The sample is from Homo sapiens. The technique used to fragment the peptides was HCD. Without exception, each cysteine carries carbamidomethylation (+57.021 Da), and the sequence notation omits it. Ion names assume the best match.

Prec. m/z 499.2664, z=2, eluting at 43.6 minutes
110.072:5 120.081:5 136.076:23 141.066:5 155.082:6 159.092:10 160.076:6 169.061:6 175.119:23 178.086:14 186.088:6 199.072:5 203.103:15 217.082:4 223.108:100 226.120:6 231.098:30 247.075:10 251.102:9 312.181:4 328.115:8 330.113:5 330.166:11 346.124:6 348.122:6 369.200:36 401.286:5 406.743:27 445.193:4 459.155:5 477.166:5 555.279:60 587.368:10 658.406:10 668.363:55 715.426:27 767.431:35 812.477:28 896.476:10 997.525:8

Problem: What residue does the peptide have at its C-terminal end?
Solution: That is arginine (R).

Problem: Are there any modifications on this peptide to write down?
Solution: No modification to report.

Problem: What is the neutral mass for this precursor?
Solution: By the relation M = (m/z − 1.00728) × 2, M is 996.518 Da.

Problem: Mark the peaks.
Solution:
ion	m/z
y4	555.279
y5	668.363
y3	369.200
y6	767.431
b2	231.098
y1	175.119
a2	203.103
b3	330.166
y7	896.476
imm. W	159.092
parent	997.525
imm. H	110.072
y2	312.181

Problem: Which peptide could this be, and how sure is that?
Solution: TEVLWGHR
Confidence: 0.99